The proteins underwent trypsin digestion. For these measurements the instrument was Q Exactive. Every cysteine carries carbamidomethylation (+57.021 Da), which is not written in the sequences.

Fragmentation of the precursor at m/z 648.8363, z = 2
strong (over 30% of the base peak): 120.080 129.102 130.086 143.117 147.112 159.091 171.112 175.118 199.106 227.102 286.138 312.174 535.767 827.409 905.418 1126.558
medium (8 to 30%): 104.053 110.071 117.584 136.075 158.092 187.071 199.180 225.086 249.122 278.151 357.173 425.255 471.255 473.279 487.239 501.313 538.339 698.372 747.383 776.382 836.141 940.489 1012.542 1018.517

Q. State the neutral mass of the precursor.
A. 1295.658 Da. Working: subtract the proton mass 1.00728 from the m/z, then multiply by 2.

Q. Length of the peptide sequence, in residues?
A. The peptide is 11 residues long.

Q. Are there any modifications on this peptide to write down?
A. No, none to report.

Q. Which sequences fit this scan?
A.
1) AVDALECLIHR (confidence 99%)

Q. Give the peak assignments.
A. 175.118 (y1); 312.174 (y2); 425.255 (y3); 538.339 (y4); 698.372 (y5); 827.409 (y6); 940.489 (y7); 1126.558 (y9); 171.112 (b2); 286.138 (b3); 357.173 (b4); 158.092 (y1-17); 143.117 (a2); 187.071 (int. DA); 110.071 (imm(H))

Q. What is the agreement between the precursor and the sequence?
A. Theoretical m/z = 648.8401, thus error = -5.8 ppm.

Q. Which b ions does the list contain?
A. b2, b3 and b4.